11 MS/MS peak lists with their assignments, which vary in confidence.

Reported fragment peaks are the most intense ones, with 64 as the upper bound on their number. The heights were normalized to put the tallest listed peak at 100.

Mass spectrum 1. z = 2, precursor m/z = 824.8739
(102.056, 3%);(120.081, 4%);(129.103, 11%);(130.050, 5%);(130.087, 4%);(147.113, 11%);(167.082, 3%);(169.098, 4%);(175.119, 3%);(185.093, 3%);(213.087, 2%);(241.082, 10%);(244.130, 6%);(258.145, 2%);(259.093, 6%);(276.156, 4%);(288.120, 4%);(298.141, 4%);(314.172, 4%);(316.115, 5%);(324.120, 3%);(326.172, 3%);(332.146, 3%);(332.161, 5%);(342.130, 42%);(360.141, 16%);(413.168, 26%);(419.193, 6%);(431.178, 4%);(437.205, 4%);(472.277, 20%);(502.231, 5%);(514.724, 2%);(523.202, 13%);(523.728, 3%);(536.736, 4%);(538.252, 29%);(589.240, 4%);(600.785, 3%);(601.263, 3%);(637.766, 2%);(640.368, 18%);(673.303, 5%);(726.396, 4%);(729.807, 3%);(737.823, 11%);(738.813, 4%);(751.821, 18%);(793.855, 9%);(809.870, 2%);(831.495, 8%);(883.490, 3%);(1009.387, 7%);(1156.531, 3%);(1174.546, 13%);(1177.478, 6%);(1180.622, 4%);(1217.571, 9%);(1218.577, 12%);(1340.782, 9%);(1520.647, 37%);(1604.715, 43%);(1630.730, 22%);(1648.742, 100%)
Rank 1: S(+79.97)ETAPAETAAPAPVEK, 45%; or SET(+79.97)APAETAAPAPVEK, 20%
Too few site-determining ions to place the modification firmly.
What each peak is (top candidate): precursor = 1648.742, y(4) = 472.277, y(6) = 640.368, y(1)-H2O = 129.103, y(1) = 147.113, b(10) = 1009.387, b(12) = 1177.478, y(2) = 276.156, y(12) = 1180.622, y(1)-NH3 = 130.087, y(9) = 883.490, immonium E = 102.056, y(2)-H2O = 258.145

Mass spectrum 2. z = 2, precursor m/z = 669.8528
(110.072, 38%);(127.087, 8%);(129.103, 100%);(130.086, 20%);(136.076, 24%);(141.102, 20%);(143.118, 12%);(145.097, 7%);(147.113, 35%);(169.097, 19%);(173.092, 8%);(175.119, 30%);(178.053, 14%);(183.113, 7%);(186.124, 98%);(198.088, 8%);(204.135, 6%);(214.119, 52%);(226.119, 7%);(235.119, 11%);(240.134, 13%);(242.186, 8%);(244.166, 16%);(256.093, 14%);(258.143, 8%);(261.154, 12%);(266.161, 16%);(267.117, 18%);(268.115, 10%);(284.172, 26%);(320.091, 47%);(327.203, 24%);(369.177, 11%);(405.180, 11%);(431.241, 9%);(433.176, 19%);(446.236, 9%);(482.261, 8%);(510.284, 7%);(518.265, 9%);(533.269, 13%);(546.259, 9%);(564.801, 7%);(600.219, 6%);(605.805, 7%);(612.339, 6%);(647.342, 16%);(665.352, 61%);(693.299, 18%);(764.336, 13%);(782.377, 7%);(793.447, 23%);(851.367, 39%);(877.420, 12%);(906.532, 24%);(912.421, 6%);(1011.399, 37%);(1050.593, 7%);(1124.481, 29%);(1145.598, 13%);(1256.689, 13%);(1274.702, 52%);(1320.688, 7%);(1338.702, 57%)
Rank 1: N(+0.98)GM(+15.99)ILKPHFHK, 99%
What each peak is: y(1)-H2O = 129.103, y(5) = 665.352, precursor = 1338.702, b(3) = 320.091, immonium H = 110.072, y(1) = 147.113, y(2) = 284.172, y(7) = 906.532, y(6) = 793.447, y(1)-NH3 = 130.086, b(4) = 433.176, y(2)-H2O = 266.161, b(3)-CH4SO = 256.093, a(4) = 405.180, b(4)-CH4SO = 369.177, y(3) = 431.241, a(5) = 518.265, b(5) = 546.259, b(5)-CH4SO = 482.261, int(KPHF) = 510.284, y(10)^2+ = 612.339

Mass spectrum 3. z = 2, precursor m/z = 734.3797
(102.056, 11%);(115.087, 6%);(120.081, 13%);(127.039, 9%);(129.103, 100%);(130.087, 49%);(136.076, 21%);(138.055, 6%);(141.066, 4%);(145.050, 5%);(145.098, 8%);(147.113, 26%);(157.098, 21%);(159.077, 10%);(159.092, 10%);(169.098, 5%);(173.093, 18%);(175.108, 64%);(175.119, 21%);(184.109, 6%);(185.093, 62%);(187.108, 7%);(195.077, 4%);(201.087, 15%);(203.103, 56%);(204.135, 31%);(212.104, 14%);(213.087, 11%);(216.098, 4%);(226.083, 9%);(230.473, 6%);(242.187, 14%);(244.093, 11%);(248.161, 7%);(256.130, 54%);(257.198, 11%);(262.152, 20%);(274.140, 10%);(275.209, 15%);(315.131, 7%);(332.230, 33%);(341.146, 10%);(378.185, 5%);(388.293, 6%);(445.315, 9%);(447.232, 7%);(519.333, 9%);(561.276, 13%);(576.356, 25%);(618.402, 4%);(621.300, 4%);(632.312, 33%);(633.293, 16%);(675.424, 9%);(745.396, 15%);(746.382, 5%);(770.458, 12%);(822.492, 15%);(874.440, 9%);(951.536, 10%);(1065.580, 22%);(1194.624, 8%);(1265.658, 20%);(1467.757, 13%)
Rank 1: TTAENEFVM(+57.02)LKK, 35%; or TTAENEFVMLK(+57.02)K, 25%
Too few site-determining ions to place the modification firmly.
What each peak is (top candidate): y(1)-H2O = 129.103, a(2) = 175.108, b(2)-H2O = 185.093, b(2) = 203.103, b(3)-H2O = 256.130, y(1)-NH3 = 130.087, y(1) = 147.113, y(4) = 576.356, y(8) = 1065.580, y(10) = 1265.658, int(TA) = 173.093, y(6) = 822.492, int(AE) = 201.087, y(2) = 275.209, int(LK) = 242.187, precursor = 1467.757, immonium F = 120.081, y(2)-H2O = 257.198, int(EN) = 244.093, immonium E = 102.056, y(7) = 951.536, b(3) = 274.140, int(EN-H2O) = 226.083, y(5) = 675.424, y(9) = 1194.624, int(TA-CO) = 145.098, int(AEN) = 315.131, y(3) = 388.293, int(EN-CO) = 216.098

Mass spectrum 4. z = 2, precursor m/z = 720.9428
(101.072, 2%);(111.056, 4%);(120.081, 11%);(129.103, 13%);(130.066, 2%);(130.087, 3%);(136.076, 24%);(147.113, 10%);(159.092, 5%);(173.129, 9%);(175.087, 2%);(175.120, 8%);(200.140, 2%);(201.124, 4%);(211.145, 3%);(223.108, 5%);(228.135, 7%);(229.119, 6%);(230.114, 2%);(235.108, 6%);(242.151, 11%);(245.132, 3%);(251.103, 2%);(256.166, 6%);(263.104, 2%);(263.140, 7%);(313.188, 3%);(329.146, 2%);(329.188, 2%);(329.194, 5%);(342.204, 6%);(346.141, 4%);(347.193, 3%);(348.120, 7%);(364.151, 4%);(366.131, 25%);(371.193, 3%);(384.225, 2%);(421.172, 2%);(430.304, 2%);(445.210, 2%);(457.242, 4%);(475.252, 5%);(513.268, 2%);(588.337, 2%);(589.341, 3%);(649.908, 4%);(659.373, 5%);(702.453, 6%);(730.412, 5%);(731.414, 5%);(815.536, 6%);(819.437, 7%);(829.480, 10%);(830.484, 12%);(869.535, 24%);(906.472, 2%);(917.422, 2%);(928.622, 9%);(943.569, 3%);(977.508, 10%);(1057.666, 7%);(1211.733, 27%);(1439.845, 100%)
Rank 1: AALQELLSK(+57.02)GLIK, 40%
What each peak is: y(1)-H2O = 129.103, y(1) = 147.113, y(8) = 928.622, y(9) = 1057.666, y(6) = 702.453, y(7) = 815.536, b(3) = 256.166, y(11)^2+ = 649.908, y(1)-NH3 = 130.087, immonium Q = 101.072, y(4) = 430.304, b(4) = 384.225, b(5) = 513.268

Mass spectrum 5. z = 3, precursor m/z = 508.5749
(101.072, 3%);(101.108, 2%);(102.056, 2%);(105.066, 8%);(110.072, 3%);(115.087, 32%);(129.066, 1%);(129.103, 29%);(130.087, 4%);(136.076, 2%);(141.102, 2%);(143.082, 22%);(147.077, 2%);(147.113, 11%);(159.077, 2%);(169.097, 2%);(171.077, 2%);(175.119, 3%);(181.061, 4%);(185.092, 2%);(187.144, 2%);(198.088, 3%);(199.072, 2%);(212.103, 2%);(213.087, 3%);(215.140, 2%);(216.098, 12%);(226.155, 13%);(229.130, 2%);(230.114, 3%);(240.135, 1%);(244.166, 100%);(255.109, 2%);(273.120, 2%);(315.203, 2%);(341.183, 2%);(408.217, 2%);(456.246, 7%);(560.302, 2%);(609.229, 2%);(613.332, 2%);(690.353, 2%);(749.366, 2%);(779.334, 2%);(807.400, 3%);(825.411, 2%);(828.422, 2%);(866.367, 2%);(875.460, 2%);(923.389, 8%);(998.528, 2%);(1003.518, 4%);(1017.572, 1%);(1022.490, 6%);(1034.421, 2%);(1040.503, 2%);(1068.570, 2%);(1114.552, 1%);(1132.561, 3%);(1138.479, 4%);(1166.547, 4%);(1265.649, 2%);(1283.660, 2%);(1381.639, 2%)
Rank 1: AASQGSGLKTS(+79.97)PDPK, 85%; or AASQGSGLKT(+79.97)SPDPK, 15%
Too few site-determining ions to place the modification firmly.
What each peak is (top candidate): y(2) = 244.166, a(2) = 115.087, y(1)-H2O = 129.103, b(2) = 143.082, y(2)-H2O = 226.155, int(SQ) = 216.098, y(1) = 147.113, y(4) = 456.246, y(9) = 1022.490, y(1)-NH3 = 130.087, y(11) = 1166.547, immonium Q = 101.072, b(3) = 230.114, int(SQ-H2O) = 198.088, int(PD) = 213.087, y(13) = 1381.639, y(11)-H3PO4 = 1068.570, y(3)-H2O = 341.183, int(SQG) = 273.120, int(SQG-H2O) = 255.109, immonium K = 101.108, int(AS) = 159.077, int(PD-CO) = 185.092, b(3)-H2O = 212.103, y(13)-H3PO4 = 1283.660

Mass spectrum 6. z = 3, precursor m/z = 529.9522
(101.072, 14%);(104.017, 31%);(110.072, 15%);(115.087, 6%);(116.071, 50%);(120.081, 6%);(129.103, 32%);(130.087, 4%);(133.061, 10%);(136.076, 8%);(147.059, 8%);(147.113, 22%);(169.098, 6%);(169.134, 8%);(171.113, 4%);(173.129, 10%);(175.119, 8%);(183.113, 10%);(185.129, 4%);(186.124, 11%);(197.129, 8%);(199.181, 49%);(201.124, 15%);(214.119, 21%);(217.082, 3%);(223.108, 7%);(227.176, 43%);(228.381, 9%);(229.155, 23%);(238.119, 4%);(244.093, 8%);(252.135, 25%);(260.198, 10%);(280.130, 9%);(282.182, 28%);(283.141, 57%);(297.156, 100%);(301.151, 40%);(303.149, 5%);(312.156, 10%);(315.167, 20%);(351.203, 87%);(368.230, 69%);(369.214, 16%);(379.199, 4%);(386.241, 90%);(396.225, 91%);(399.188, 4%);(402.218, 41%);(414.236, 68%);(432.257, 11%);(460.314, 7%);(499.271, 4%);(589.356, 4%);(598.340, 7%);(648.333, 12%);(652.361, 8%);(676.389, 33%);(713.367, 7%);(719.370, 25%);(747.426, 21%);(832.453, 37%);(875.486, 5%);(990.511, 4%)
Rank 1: C(+57.02)K(+14.02)VPVDQASESLLK, 40%
What each peak is: b(3) = 402.218, y(6) = 676.389, y(1)-H2O = 129.103, y(1) = 147.113, y(7) = 747.426, immonium Q = 101.072, y(2) = 260.198, y(4) = 460.314, b(5) = 598.340, b(6) = 713.367, y(8) = 875.486, b(2) = 303.149, y(5) = 589.356, b(4) = 499.271, y(1)-NH3 = 130.087, y(9) = 990.511

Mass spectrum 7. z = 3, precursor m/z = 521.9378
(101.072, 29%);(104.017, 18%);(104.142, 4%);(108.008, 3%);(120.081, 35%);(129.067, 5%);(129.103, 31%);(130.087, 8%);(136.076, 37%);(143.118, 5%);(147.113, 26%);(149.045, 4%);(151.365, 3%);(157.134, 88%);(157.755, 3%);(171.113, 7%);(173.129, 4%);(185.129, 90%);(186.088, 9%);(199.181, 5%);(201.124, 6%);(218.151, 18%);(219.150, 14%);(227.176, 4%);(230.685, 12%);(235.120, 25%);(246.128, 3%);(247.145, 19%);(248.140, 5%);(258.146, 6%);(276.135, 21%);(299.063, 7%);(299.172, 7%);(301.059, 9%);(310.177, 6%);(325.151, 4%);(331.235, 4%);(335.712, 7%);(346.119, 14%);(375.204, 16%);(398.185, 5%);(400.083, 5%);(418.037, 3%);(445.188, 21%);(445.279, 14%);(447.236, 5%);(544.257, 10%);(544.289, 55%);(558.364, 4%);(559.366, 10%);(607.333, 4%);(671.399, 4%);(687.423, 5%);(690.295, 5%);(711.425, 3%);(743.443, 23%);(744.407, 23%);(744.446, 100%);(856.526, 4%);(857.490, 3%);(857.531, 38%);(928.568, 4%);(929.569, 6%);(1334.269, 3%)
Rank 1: C(+71.04)GNVVYISIPHYK, 70%
What each peak is: y(4) = 544.289, immonium Y = 136.076, y(1)-H2O = 129.103, y(1) = 147.113, y(6) = 744.407, b(4) = 445.188, b(3) = 346.119, b(5) = 544.257, y(1)-NH3 = 130.087, y(2) = 310.177, b(6)-NH3 = 690.295, int(PHY) = 398.185, y(3) = 447.236, y(7) = 857.490

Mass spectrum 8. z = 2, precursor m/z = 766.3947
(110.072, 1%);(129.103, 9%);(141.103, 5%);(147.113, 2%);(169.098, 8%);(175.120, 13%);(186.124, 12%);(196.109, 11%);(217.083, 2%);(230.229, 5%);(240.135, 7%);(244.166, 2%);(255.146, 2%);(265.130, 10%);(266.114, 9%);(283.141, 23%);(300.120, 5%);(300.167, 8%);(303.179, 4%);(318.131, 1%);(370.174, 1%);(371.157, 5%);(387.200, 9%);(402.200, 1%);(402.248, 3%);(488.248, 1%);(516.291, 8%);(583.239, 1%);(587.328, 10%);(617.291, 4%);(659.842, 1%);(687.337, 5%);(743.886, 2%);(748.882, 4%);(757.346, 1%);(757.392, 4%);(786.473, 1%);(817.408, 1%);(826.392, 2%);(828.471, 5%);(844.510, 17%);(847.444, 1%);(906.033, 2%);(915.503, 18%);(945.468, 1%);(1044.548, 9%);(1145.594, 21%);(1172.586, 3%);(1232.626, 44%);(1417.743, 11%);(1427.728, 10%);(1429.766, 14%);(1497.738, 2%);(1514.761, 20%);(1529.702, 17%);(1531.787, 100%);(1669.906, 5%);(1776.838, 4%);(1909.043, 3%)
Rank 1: NK(+57.02)STESLQANVQR, 85%; or (+57.02)-NKSTESLQANVQR, 5%
Too few site-determining ions to place the modification firmly.
What each peak is (top candidate): precursor = 1531.787, y(11) = 1232.626, b(2)-NH3 = 283.141, y(10) = 1145.594, y(8) = 915.503, y(1) = 175.120, y(12) = 1417.743, y(5) = 587.328, y(9) = 1044.548, b(3) = 387.200, b(2) = 300.167, y(4) = 516.291, int(STE-H2O) = 300.120, y(7) = 828.471, b(5) = 617.291, precursor-H2O^2+ = 757.392, y(2) = 303.179, y(3) = 402.248, b(7) = 817.408, int(STE) = 318.131, b(3)-NH3 = 370.174, b(8) = 945.468, b(4) = 488.248

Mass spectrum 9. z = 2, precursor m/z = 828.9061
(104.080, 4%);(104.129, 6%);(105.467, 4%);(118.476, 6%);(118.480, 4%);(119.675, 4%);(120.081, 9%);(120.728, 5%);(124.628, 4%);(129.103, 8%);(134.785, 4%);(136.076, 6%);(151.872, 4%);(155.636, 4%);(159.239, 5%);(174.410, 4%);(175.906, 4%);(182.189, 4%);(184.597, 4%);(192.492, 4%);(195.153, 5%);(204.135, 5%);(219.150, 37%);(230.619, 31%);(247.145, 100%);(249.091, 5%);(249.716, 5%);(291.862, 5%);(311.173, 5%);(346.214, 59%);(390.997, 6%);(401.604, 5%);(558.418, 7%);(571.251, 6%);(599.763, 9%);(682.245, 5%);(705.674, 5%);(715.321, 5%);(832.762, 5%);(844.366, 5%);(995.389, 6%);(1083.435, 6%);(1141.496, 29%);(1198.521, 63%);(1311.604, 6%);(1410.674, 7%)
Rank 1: VFVLGPEAEAC(+57.02)HE(+14.02)GK, 85%
What each peak is: b(2) = 247.145, y(11) = 1198.521, b(3) = 346.214, a(2) = 219.150, y(10) = 1141.496, immonium F = 120.081, y(11)^2+ = 599.763, y(1)-H2O = 129.103, y(13) = 1410.674, y(12) = 1311.604, y(10)^2+ = 571.251, y(2) = 204.135, y(7) = 844.366, y(6) = 715.321

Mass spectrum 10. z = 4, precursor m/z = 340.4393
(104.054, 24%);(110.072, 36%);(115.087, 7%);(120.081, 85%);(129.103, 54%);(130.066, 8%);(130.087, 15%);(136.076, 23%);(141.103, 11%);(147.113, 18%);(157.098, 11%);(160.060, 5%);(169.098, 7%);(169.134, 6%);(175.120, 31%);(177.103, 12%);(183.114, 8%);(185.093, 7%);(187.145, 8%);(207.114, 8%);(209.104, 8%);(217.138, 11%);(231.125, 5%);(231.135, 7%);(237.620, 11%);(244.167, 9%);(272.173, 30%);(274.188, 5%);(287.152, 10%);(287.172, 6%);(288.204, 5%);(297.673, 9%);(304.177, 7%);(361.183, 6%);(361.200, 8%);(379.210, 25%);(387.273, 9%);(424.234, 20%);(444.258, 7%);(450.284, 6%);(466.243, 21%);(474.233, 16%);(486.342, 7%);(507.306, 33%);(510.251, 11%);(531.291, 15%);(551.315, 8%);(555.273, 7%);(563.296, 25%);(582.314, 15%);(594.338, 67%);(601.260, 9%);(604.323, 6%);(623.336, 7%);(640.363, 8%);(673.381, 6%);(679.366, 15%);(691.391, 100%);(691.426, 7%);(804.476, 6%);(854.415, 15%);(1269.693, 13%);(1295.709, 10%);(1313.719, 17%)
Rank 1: (+57.02)-TKHMLPSGFRK, 45%; or TK(+57.02)HMLPSGFRK, 20%; or TKH(+57.02)MLPSGFRK, 5%
Too few site-determining ions to place the modification firmly.
What each peak is (top candidate): y(6) = 691.391, immonium F = 120.081, y(5) = 594.338, y(1)-H2O = 129.103, immonium H = 110.072, y(4) = 507.306, immonium M = 104.054, b(3) = 424.234, y(1) = 147.113, y(1)-NH3 = 130.087, int(PS-CO) = 157.098, y(5)^2+ = 297.673, int(GFR) = 361.200, int(PS) = 185.093, y(6)^3+ = 231.135, b(4) = 555.273, int(FR) = 304.177, b(2) = 287.172, y(6)-H2O = 673.381, y(7) = 804.476, y(3) = 450.284

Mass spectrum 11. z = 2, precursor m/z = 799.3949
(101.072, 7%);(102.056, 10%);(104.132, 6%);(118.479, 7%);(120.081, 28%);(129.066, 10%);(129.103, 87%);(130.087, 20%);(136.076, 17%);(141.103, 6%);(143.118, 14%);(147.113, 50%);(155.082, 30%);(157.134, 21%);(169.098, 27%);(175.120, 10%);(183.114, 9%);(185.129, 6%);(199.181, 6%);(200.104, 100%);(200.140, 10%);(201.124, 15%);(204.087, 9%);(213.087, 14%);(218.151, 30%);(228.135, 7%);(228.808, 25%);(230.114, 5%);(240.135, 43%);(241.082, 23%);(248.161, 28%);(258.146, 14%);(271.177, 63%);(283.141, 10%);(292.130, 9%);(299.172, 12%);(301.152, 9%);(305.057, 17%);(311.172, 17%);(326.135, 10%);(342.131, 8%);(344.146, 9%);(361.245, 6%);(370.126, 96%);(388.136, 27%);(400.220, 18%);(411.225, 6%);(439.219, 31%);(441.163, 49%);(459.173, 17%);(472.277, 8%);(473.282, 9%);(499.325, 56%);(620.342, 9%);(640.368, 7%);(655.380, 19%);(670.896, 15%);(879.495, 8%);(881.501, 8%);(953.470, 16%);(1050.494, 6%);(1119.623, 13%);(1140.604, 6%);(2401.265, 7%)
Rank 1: AGAVTSSASLSS(+79.97)PALAK, 75%; or AGAVTSSASLS(+79.97)SPALAK, 20%
Too few site-determining ions to place the modification firmly.
What each peak is (top candidate): b(3) = 200.104, y(1)-H2O = 129.103, a(4) = 271.177, y(5) = 499.325, y(1) = 147.113, y(2) = 218.151, y(1)-NH3 = 130.087, y(7)-H3PO4 = 655.380, b(5) = 400.220, y(9) = 953.470, y(2)-NH3 = 201.124, b(4) = 299.172, b(2) = 129.066, y(2)-H2O = 200.140, a(2) = 101.072, int(GAV) = 228.135

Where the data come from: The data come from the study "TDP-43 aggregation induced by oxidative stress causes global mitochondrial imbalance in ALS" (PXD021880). The sample originates from Mus musculus. Enzyme used for proteolysis: trypsin. The mass spectrometer used for acquisition was Q Exactive HF. The peak lists were processed by MaxQuant, which moves fragments of known charge to their 1+ m/z.